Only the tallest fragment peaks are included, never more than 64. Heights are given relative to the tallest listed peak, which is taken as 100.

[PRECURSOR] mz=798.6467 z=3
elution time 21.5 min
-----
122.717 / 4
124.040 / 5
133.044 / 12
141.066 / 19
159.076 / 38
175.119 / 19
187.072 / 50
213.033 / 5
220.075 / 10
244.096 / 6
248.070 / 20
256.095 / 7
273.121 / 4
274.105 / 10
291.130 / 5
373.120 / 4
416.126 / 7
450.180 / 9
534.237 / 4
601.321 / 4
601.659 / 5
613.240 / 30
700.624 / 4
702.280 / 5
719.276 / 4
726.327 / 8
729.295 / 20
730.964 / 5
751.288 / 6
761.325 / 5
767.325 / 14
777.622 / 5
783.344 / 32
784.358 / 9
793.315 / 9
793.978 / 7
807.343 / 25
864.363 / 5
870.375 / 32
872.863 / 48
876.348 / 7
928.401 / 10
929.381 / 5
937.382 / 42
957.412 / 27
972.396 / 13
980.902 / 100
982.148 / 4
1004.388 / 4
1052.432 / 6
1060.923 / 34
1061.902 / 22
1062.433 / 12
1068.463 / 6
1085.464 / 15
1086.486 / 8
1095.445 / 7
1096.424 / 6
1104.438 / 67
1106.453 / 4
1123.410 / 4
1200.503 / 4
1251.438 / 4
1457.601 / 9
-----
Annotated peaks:
y16^2 980.902
y18^2 1104.438
b2 187.072
y14^2 872.863
y15^2 937.382
a2 159.076
y17^2 1060.923
y7 870.375
y6 783.344
y4 613.240
y8 957.412
y13^2 807.343
y12^2 729.295
SC[+57.0215] internal 248.070
y1 175.119
y9 1085.464
y16-NH3^2 972.396
imm C(cam) 133.044
SC[+57.0215]-CO internal 220.075
b3 274.105
y3 450.180
y12 1457.601
y5 726.327
b3-H2O 256.095
b4-H2O 416.126
y18-H2O^2 1095.445
DQ internal 244.096
y14-NH3^2 864.363
PC[+57.0215]D internal 373.120
y9-H2O^2 534.237
y2-NH3 273.121
b12^2 719.276
y10 1200.503
Putative IDs:
  GESC[+57.0215]SEMRPC[+57.0215]DQSSGLYC[+57.0215]DR, confident
PTMs: carbamidomethylation on C4, carbamidomethylation on C10 and carbamidomethylation on C18; Source protein: CCN family member 3 (Ccn3, Q64299); Protein positions: 66-85; Precursor neutral mass: 2392.918 Da

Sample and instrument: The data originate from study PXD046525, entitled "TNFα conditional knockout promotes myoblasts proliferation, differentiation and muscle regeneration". This one is from Mus musculus. Conditions of this sample: material: primary myoblasts; genotype: floxed control (Tnf flox); time: 2 days differentiation; extract: cytoplasmic protein fraction. Enzyme used for proteolysis: trypsin. Precursors were fragmented using HCD; instrument: Orbitrap Exploris 480.